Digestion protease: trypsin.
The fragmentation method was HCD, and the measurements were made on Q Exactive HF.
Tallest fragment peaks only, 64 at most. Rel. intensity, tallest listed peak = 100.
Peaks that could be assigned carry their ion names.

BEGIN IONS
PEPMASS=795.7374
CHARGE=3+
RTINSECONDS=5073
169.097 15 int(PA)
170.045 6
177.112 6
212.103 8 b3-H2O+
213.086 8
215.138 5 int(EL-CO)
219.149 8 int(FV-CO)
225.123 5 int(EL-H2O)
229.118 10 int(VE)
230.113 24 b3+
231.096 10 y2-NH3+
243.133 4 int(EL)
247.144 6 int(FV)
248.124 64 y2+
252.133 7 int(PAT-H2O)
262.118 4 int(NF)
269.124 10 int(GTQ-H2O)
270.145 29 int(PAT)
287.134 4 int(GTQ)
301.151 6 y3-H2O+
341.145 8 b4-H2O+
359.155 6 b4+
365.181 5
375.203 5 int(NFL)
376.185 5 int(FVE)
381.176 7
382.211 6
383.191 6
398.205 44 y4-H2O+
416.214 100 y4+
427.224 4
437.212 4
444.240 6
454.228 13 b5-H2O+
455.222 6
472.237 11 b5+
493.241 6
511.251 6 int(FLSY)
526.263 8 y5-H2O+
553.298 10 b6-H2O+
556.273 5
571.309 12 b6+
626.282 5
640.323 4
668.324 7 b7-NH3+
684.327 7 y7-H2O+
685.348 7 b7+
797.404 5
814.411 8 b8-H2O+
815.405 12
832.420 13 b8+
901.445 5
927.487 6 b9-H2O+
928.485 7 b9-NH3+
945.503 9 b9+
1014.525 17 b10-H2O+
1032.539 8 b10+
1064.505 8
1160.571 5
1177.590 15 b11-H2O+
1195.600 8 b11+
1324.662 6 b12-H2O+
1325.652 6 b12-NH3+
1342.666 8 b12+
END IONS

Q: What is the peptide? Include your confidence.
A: AGTELVNFLSYFVELGTQPATQ [99%]